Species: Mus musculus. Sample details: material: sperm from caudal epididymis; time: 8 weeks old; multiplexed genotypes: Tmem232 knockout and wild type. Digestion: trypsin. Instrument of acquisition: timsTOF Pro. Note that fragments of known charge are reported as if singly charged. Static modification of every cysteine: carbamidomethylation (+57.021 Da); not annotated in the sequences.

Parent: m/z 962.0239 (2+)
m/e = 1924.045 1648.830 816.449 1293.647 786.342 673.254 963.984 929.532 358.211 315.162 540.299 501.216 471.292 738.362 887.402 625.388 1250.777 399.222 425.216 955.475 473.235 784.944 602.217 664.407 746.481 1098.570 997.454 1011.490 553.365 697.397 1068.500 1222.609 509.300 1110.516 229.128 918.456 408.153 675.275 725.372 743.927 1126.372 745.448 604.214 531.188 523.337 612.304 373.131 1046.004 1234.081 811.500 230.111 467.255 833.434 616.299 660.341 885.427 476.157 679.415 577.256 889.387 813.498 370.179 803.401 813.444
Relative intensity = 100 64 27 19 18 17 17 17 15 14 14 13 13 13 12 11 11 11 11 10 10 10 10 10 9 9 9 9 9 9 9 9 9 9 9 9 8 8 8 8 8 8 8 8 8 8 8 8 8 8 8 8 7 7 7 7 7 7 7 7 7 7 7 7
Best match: SGECPAALVGGINLLLKPN
Reliability: 99%
Modified residues: only the fixed ones; Precursor error: +1.9 ppm; Matched intensity: 16%; Source protein: Fatty acid synthase (Fasn, P19096); Position in protein: 177-195; Protein's organism: Mus musculus; Measured neutral mass: 1922.033 Da
Assigned peaks: y2 = 230.111 | y3 = 358.211 | y4 = 471.292 | b5 = 531.188 | b6 = 602.217 | b7 = 673.254 | y15(2+) = 745.448 | b8 = 786.342 | y7 = 811.500 | b9 = 885.427 | y12 = 1250.777